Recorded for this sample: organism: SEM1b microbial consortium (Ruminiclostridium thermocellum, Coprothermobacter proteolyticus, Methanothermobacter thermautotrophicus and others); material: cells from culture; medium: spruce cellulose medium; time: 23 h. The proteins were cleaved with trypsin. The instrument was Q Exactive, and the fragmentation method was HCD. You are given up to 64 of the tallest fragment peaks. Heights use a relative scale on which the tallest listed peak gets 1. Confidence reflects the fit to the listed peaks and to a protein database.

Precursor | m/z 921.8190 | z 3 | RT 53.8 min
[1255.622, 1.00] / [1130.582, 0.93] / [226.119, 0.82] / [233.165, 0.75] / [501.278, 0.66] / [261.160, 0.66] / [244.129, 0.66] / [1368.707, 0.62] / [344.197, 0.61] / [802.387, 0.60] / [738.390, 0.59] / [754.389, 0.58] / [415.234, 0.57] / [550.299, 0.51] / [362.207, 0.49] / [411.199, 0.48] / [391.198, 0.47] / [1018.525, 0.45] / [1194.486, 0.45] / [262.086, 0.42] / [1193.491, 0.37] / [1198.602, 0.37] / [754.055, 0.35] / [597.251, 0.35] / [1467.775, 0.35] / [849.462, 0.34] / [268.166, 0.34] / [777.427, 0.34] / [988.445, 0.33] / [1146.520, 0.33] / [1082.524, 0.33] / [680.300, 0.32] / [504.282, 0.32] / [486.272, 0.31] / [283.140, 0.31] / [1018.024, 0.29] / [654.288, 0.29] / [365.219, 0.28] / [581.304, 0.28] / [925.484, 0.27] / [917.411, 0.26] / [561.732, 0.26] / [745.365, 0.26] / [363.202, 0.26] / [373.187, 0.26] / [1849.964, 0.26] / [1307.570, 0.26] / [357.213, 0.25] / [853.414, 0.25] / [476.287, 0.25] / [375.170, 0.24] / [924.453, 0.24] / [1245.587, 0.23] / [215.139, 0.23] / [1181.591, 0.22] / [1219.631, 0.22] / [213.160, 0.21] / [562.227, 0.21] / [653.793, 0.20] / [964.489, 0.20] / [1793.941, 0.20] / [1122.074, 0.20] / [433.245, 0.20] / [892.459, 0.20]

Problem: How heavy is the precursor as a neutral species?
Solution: In daltons, 2762.435, from (m/z − 1.00728) × 3.

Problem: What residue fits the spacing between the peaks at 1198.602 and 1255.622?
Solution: Gap of 57.020 observed, consistent with residue mass 57.021 for glycine (G).

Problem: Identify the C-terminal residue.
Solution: Lysine, written K.

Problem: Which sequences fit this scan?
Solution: FLTAAPQGQGPDIVIGPHDWLGQFAK - very high

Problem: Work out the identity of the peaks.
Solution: 213.160: int IV, 215.139: int LT, 226.119: int PQ, 233.165: a2, 244.129: int TAA, 261.160: b2, 268.166: int IGP, 283.140: int PQG, 344.197: b3-18, 357.213: int LTAA, 362.207: b3, 365.219: y3, 411.199: int PQGQ, 415.234: b4-18, 433.245: b4, 476.287: a5, 486.272: b5-18, 504.282: b5, 550.299: y5, 849.462: y7, 925.484: y17^2, 964.489: y8, 1018.024: y19^2, 1018.525: y19^2 M+1, 1122.074: y21-17^2, 1130.582: y21^2, 1198.602: y10, 1255.622: y11, 1368.707: y12, 1467.775: y13, 1849.964: y17

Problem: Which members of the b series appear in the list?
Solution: b2, b3, b4 and b5.

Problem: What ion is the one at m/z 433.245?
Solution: The ion b4 accounts for m/z 433.245: the first 4 residues (FLTA), charge 1+.

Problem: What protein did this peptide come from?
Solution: Maltose ABC transporter, periplasmic maltose-binding protein (COPRO5265_0069, B5Y6P4, Coprothermobacter proteolyticus), residues 211 to 236.

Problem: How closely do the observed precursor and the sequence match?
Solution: By calculation the m/z is 921.8133, which means an error of +6.2 ppm.